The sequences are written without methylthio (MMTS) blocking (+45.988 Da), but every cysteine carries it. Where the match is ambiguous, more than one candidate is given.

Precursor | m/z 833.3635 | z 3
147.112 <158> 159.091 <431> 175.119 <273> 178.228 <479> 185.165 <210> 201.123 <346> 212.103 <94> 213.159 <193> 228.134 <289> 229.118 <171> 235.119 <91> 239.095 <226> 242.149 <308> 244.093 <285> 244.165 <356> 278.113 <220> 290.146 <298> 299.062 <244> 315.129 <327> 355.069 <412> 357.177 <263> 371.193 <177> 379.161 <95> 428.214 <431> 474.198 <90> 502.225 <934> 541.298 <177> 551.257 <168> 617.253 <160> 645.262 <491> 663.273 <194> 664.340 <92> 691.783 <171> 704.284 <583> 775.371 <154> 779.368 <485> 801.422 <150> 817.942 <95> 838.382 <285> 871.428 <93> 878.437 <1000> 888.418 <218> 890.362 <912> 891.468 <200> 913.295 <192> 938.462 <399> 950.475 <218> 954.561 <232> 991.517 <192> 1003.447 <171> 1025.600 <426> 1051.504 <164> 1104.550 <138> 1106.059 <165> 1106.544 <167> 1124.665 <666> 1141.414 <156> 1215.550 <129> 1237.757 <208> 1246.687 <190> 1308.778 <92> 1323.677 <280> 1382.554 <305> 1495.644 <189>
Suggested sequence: LQEVPHEGPMCDLLWSDPDDR
Estimated confidence: 0.99
Matched intensity: 30%
Fragment annotation: 159.091 immonium W, 175.119 y1, 242.149 b2, 290.146 y2, 357.177 int QEV, 371.193 b3, 502.225 y4, 551.257 b10-NH3++, 617.253 y5, 691.783 b12++, 704.284 y6, 890.362 y7, 1003.447 y8, 1382.554 b12, 1495.644 b13

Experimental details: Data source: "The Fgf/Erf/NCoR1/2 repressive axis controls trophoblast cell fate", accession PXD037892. The sample comes from Mus musculus. Sample details: strain: TSGFP trophoblast stem cell line; material: trophoblast stem cells; genotype: Tbl1x-3xFlag overexpression; treatment: PD0325901; dose: 3 µM; extract: anti-FLAG co-immunoprecipitation of nuclear extract, on-bead digest; method: Orbitrap Fusion Lumos. The proteins underwent trypsin digestion. Fragmentation mode: HCD.